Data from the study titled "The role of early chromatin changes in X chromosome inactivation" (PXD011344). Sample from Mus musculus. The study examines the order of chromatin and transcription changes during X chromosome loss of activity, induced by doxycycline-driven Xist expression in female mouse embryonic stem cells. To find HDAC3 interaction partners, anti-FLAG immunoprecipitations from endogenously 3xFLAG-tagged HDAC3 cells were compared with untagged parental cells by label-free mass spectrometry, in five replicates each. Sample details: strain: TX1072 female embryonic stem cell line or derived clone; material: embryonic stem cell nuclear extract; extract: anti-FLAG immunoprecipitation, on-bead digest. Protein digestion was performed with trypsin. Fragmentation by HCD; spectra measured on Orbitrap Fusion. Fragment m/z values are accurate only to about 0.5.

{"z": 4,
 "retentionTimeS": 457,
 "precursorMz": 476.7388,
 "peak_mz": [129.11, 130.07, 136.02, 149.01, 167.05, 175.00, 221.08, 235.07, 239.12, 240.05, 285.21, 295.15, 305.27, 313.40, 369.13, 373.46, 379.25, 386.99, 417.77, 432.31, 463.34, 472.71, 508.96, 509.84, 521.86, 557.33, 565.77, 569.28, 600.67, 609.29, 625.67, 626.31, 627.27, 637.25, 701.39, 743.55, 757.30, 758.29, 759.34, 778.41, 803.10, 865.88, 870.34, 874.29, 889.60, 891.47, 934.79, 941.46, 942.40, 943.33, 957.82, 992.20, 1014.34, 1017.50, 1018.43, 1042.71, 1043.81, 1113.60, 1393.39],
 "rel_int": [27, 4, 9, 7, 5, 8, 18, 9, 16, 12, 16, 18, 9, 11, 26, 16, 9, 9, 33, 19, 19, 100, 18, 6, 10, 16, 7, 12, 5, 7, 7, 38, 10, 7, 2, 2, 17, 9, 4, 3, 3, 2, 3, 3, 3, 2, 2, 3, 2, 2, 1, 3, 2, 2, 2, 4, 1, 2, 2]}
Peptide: QKYPHHATAIMGHQER
Reliability: secure, 99%
Modifications: none
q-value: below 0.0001
Measured neutral mass: 1902.926 Da
Explained peaks: [(626.31, "y5+"), (417.77, "y11+++"), (129.11, "b2++"), (432.31, "y3+"), (463.34, "y12+++"), (508.96, "b9-H2O++"), (757.30, "y6+"), (557.33, "y10++"), (239.12, "b2-H2O+"), (285.21, "y4++"), (569.28, "y4+"), (627.27, "y5+ iso1"), (521.86, "y9++"), (136.02, "imm(Y)"), (379.25, "y6++"), (758.29, "y6+ iso1"), (175.00, "y1+"), (609.29, "y5-NH3+"), (625.67, "y11++"), (637.25, "b5-NH3+"), (1042.71, "y9+"), (941.46, "y8+"), (870.34, "y7+"), (865.88, "b15++"), (1113.60, "y10+"), (942.40, "y8+ iso1"), (1043.81, "y9+ iso1")]